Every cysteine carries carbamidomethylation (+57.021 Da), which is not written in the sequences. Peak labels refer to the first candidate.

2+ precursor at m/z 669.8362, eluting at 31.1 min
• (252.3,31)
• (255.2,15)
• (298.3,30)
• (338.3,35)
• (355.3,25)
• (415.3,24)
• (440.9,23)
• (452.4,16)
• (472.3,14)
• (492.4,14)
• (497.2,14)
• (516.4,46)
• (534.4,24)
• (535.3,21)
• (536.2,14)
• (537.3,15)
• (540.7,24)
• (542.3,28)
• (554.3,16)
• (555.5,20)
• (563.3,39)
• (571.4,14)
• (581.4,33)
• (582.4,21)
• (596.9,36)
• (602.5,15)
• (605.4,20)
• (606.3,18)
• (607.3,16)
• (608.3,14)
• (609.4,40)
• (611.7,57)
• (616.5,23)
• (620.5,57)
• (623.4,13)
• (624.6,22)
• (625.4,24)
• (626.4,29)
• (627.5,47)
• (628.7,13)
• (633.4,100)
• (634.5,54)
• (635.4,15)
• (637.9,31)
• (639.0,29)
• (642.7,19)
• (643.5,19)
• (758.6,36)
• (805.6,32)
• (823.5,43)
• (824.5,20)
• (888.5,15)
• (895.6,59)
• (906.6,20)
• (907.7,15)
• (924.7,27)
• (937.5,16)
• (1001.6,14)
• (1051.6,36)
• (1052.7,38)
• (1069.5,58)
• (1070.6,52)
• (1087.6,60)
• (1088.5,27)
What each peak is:
- 252.3: y2
- 415.3: y3
- 516.4: y4
- 758.6: y6
- 895.6: y7
- 581.4: b5
- 823.5: b7
- 924.7: b8
- 1087.6: b9
- 355.3: b3-H2O
- 563.3: b5-H2O
- 906.6: b8-H2O
- 824.5: b7 M+1
- 1088.5: b9 M+1
Possible peptides:
1) EENAHLETYK(+6)V (very strong)
Mods: a heavy SILAC label on K10
Calculated monoisotopic mass: 1337.6559 Da
Explained intensity: 27%
Source protein: Serine/threonine-protein kinase HRK1 (HRK1, Q08732)
Taxon: Saccharomyces cerevisiae
Neutral mass: 1337.658 Da
Order not fixed by the main ion series: E1-A4, L6-E7, K10-V11

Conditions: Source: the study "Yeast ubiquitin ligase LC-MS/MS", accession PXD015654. The analysed material came from Saccharomyces cerevisiae. Conditions of this sample: material: cells; medium: synthetic complete medium (SILAC light/heavy); time: early logarithmic phase. Proteolysis: trypsin. Setup: LTQ Orbitrap Velos, CID. Expect fragment mass errors of up to 0.5 m/z.